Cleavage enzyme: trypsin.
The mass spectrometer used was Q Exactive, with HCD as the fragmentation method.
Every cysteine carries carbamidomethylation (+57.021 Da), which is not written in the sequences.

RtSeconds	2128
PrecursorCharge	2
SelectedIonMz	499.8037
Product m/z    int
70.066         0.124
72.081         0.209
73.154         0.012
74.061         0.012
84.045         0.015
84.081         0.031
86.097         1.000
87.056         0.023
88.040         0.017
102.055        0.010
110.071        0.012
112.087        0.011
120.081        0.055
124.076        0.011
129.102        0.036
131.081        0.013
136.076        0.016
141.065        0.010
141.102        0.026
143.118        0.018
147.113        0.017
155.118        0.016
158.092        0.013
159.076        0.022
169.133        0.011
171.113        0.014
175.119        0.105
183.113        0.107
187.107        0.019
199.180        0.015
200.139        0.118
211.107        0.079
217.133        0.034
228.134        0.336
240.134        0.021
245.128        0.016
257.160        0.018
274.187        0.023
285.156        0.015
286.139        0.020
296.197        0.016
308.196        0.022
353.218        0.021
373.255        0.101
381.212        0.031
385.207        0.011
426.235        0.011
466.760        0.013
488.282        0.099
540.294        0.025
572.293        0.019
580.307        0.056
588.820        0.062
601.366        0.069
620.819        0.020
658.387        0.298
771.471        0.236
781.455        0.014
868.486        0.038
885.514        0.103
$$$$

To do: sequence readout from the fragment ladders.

Precursor record: m/z 499.8037 | charge 2+ | neutral mass 997.593 Da.

Beginning at water plus a proton (19.018), read the y ions from the C-terminus:
y1 175.119: +156.101 = R
y2 274.187: +99.068 = V
y3 373.255: +99.068 = V
y4 488.282: +115.027 = D
y5 601.366: +113.084 = L/I
y6 658.387: +57.021 = G
y7 771.471: +113.084 = L/I
y8 885.514: +114.043 = N
MH+ - last y ion: 113.09 = L/I

matched_peptide = INLGLDVVR; calculated_mass = 997.592 Da. The ladders do not distinguish L from I.

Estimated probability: 0.99
Marked peaks: 72.08: imm(V); 86.10: imm(L/I); 87.06: imm(N); 88.04: imm(D); 112.09: imm(R-NH3); 143.12: internal LG-CO; 158.09: y1-NH3; 171.11: internal LG; 175.12: y1; 200.14: a2; 211.11: b2-NH3; 228.13: b2; 257.16: y2-NH3; 274.19: y2; 285.16: internal NLG; 286.14: internal GLD; 373.26: y3; 381.21: b4-NH3; 385.21: internal GLDV; 488.28: y4; 601.37: y5; 658.39: y6; 771.47: y7; 868.49: y8-NH3; 885.51: y8